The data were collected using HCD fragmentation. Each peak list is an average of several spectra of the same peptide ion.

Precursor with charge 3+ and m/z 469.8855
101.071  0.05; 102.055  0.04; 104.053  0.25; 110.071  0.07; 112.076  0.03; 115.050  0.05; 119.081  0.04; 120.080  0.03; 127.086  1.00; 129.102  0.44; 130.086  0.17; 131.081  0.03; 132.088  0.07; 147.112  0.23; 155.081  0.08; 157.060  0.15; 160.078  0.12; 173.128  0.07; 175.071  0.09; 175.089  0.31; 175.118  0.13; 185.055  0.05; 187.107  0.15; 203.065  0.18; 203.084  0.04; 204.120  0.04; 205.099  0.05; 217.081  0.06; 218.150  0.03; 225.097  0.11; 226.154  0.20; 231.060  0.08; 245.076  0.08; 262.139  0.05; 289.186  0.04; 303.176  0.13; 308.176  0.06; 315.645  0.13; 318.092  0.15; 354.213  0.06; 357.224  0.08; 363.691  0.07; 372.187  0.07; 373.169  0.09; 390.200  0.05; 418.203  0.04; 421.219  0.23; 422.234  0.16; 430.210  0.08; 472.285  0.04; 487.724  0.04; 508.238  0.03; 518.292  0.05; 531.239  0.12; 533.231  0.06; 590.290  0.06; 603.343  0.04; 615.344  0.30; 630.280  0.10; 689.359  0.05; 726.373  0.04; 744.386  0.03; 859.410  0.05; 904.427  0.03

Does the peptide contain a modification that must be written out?
Yes, the following: oxidation on M3.

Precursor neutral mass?
Neutral mass = 3 × (m/z − 1.00728) = 1406.635 Da.

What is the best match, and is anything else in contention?
KAM[Oxidation]SDDEPKQDK
Match confidence: almost certain

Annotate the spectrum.
147.112 [y1+] | 262.139 [y2+] | 390.200 [y3+] | 518.292 [y4+] | 615.344 [y5+] | 308.176 [y5++] | 744.386 [y6+] | 859.410 [y7+] | 430.210 [y7++] | 487.724 [y8++] | 531.239 [y9++] | 129.102 [y1-H2O+] | 130.086 [y1-NH3+] | 372.187 [y3-H2O+] | 373.169 [y3-NH3+] | 726.373 [y6-H2O+] | 363.691 [y6-H2O++] | 318.092 [int. SDD] | 354.213 [int. PKQ] | 101.071 [imm(Q)] | 102.055 [imm(E)] | 104.053 [imm(M)]

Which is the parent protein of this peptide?
Sec-independent protein translocase protein TatA (tatA, P69428), residues 41 to 52.

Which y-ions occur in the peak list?
y1, y2, y3, y4, y5, y6, y7, y8 and y9.

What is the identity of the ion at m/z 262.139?
At m/z 262.139 the ion is y2+, which denotes the last 2 residues (DK), charge 1+.